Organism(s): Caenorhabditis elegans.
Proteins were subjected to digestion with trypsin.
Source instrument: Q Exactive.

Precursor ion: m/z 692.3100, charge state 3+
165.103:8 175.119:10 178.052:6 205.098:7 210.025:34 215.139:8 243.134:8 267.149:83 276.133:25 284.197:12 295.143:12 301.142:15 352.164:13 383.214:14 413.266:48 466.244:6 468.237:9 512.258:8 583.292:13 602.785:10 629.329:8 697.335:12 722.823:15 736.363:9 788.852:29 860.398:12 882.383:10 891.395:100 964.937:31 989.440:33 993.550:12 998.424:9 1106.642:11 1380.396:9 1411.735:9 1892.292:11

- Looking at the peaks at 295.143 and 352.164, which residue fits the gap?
  The two peaks differ by 57.021; this matches glycine (G), residue mass 57.021.

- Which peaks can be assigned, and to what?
    175.119 y1
  383.214 y3
  512.258 y4
  583.292 y5
  697.335 y6
  860.398 y7
  989.440 y8
  602.785 y10++
  788.852 y13++
  295.143 b2
  352.164 b3
  882.383 b15++
  722.823 y12-NH3++
  267.149 a2
  205.098 internal-FG

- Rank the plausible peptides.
  FFGFDQESKEYNAEAHR - firm, 99%

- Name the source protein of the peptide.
  Large ribosomal subunit protein uL18 (rpl-5, P49405), residues 179 to 195.

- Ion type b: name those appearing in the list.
  b2, b3 and b15.

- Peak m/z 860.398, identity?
  m/z 860.398 = y7; the last 7 residues (YNAEAHR), charge 1+.